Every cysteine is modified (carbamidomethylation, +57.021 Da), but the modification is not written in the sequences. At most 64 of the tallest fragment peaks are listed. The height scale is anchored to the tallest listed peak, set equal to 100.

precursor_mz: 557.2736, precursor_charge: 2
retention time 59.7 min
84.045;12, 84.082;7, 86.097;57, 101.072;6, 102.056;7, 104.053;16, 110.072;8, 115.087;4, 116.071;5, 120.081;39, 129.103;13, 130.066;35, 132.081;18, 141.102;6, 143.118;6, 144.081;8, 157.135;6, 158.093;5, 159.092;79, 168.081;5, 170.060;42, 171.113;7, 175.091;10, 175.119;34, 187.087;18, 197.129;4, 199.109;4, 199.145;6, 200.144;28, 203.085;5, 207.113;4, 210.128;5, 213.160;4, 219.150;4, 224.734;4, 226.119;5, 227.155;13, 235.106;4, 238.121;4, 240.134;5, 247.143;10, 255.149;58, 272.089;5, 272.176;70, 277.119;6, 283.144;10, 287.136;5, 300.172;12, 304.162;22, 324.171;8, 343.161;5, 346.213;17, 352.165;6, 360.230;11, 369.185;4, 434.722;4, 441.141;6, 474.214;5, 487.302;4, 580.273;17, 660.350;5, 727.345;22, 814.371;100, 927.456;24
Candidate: WLSFFEER
Est. probability: 99%
Alternatives: -
Modifications: none; Calculated mass: 1112.5291 Da; Share of listed intensity explained: 52%; Backbone bonds with an ion: 6 of 7; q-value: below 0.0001; Protein: Alanine--tRNA ligase (alaS, A0ABY6I5S0); Residues: 10-17; Observed mass: 1112.533 Da; Order not fixed by the main ion series: F5-E6
Peak annotations:
84.045;12 imm E-H2O, 84.082;7 unassigned, 86.097;57 imm L/I, 101.072;6 unassigned, 102.056;7 imm E, 104.053;16 unassigned, 110.072;8 unassigned, 115.087;4 unassigned, 116.071;5 unassigned, 120.081;39 imm F, 129.103;13 unassigned, 130.066;35 unassigned, 132.081;18 unassigned, 141.102;6 unassigned, 143.118;6 unassigned, 144.081;8 unassigned, 157.135;6 unassigned, 158.093;5 y1-NH3, 159.092;79 imm W, 168.081;5 unassigned, 170.060;42 unassigned, 171.113;7 unassigned, 175.091;10 unassigned, 175.119;34 y1, 187.087;18 unassigned, 197.129;4 unassigned, 199.109;4 unassigned, 199.145;6 unassigned, 200.144;28 unassigned, 203.085;5 unassigned, 207.113;4 internal SF-CO, 210.128;5 unassigned, 213.160;4 unassigned, 219.150;4 unassigned, 224.734;4 unassigned, 226.119;5 unassigned, 227.155;13 unassigned, 235.106;4 internal SF, 238.121;4 unassigned, 240.134;5 unassigned, 247.143;10 unassigned, 255.149;58 unassigned, 272.089;5 unassigned, 272.176;70 a2, 277.119;6 internal FE, 283.144;10 unassigned, 287.136;5 y2-NH3, 300.172;12 b2, 304.162;22 y2, 324.171;8 unassigned, 343.161;5 unassigned, 346.213;17 unassigned, 352.165;6 unassigned, 360.230;11 unassigned, 369.185;4 unassigned, 434.722;4 unassigned, 441.141;6 unassigned, 474.214;5 unassigned, 487.302;4 unassigned, 580.273;17 y4, 660.350;5 unassigned, 727.345;22 y5, 814.371;100 y6, 927.456;24 y7

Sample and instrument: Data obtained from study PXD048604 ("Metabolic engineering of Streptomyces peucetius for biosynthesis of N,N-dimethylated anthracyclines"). Sample from Streptomyces peucetius subsp. caesius. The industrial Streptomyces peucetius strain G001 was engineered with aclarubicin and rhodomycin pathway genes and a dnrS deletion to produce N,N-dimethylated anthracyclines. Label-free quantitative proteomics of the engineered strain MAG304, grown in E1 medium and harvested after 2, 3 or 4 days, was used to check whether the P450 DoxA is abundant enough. The proteins underwent trypsin digestion. Instrument: Q Exactive HF, HCD.